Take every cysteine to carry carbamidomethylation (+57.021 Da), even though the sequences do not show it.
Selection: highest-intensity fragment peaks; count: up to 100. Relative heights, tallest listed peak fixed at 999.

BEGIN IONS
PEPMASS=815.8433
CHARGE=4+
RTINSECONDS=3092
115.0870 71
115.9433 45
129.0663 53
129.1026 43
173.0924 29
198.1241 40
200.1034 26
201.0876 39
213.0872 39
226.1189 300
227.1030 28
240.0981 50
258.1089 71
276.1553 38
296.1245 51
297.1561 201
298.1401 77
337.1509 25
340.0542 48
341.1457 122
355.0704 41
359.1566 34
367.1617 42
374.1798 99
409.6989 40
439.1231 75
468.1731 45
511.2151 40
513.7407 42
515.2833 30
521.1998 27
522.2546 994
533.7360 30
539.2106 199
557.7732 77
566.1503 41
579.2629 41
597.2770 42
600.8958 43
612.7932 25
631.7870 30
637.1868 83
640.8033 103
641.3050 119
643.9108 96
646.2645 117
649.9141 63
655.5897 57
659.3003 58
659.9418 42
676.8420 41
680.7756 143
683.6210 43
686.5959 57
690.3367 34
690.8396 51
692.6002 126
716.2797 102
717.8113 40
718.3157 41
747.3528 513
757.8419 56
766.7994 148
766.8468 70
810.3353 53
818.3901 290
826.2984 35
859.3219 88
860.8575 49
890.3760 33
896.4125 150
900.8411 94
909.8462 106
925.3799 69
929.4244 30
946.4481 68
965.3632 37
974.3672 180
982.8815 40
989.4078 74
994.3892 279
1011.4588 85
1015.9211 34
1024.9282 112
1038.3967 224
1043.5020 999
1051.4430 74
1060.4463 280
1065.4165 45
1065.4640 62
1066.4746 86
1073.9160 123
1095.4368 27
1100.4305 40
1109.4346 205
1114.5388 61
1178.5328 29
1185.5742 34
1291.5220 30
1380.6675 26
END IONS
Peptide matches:
1. AGET[+79.9663]PS[+79.9663]EEKKGEGDAATEQAAPQAPASSEEK (confidence 98%)
Mods: phosphorylation on T4 and phosphorylation on S6
Calculated monoisotopic mass: 3259.3443 Da
Precursor error: -0.1 ppm
Cleavages seen: 15 of 30
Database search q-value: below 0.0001
Protein: Neuromodulin (GAP43, P17677)
Taxon: Homo sapiens
Measured neutral mass: 3259.344 Da
Fragment ions: [(129.0663, "b2"), (129.1026, "y1-H2O"), (173.0924, "internal-AT"), (198.1241, "internal-PQ-CO"), (200.1034, "internal-QA"), (226.1189, "internal-PQ"), (240.0981, "b3-H2O"), (258.1089, "b3"), (276.1553, "y2"), (297.1561, "internal-APQ"), (341.1457, "b4-H3PO4"), (359.1566, "internal-TEQ"), (374.1798, "y7++"), (409.6989, "y8++"), (439.1231, "b4"), (513.7407, "y10-NH3++"), (515.2833, "internal-EEKK"), (522.2546, "y10++"), (557.7732, "y11++"), (579.2629, "y5"), (649.9141, "b18+++"), (692.6002, "b19+++"), (716.2797, "b20+++"), (747.3528, "y7"), (810.3353, "b16-H3PO4++"), (818.3901, "y8"), (859.3219, "b16++"), (860.8575, "b17-H3PO4++"), (900.8411, "b17-H2O++"), (909.8462, "b17++"), (925.3799, "b18-H3PO4++"), (929.4244, "y19++"), (946.4481, "y9"), (965.3632, "b18-H2O++"), (974.3672, "b18++"), (989.4078, "b19-H3PO4++"), (1024.9282, "b20-H3PO4++"), (1038.3967, "b19++"), (1043.5020, "y10"), (1060.4463, "b21-H3PO4++"), (1073.9160, "b20++"), (1100.4305, "b21-H2O++"), (1109.4346, "b21++"), (1114.5388, "y11"), (1185.5742, "y12")]

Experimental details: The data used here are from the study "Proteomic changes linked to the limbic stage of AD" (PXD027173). The biological material was derived from Homo sapiens. Cryostat sections lysed in SDS/DTT, alkylated, ethanol precipitated; lysines chemically acetylated with NAS-d3 for global/acetylome, or Fe(III)-IMAC phosphopeptide enrichment; tryptic digestion; nanoLC C18 on Q Exactive HF-X, top20 or top15 DDA. The protease here was trypsin. The fragmentation method was HCD.